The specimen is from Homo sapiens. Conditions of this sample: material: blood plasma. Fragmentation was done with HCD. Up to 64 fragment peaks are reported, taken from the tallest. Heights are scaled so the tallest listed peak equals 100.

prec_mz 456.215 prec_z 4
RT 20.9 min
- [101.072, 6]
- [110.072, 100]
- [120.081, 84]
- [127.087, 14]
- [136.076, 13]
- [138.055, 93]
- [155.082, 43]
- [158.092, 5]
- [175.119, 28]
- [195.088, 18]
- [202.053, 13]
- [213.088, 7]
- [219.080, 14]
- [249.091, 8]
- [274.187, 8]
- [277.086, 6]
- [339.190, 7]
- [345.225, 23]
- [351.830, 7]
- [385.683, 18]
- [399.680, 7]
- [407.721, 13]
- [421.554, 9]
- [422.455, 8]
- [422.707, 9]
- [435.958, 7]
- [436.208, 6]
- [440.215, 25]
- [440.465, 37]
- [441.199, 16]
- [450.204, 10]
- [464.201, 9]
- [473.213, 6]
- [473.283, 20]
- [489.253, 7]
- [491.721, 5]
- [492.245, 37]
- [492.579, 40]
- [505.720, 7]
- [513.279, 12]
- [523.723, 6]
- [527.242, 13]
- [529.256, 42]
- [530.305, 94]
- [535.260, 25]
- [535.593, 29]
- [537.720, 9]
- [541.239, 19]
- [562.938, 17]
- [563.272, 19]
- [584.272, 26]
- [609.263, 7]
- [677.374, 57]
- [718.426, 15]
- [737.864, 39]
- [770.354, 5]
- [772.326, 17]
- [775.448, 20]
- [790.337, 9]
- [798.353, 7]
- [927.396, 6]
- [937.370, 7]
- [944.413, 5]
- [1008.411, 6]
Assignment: AM[Oxidation]EPDREYHFGQAVR
Conf.: almost certain, 99%
Modified residues: oxidation on M2
Elemental formula: C78H116N24O25S
Calculated mass: 1820.8264 Da
Backbone bonds with an ion: 12 of 14
Source protein: Complement factor H (CFH, P08603)
Protein positions: 161-175
Peak annotations: 101.072 = imm. Q, 110.072 = imm. H, 120.081 = imm. F, 136.076 = imm. Y, 155.082 = b2-CH4SO, 158.092 = y1-NH3, 175.119 = y1, 213.088 = internal PD, 219.080 = b2, 249.091 = internal M[Oxidation]E-CO, 274.187 = y2, 277.086 = internal M[Oxidation]E, 339.190 = y6++, 345.225 = y3, 407.721 = y7++, 421.554 = y10+++, 440.215 = precursor-CH4SO++++, 440.465 = precursor-CH4SO++++ 13C, 473.283 = y4, 489.253 = y8++, 492.245 = y12+++, 492.579 = y12+++ 13C, 513.279 = y5-NH3, 530.305 = y5, 535.260 = y13+++, 535.593 = y13+++ 13C, 584.272 = y14+++, 677.374 = y6, 737.864 = y12++, 798.353 = internal PDREYH, 944.413 = b8-CH4SO, 1008.411 = b8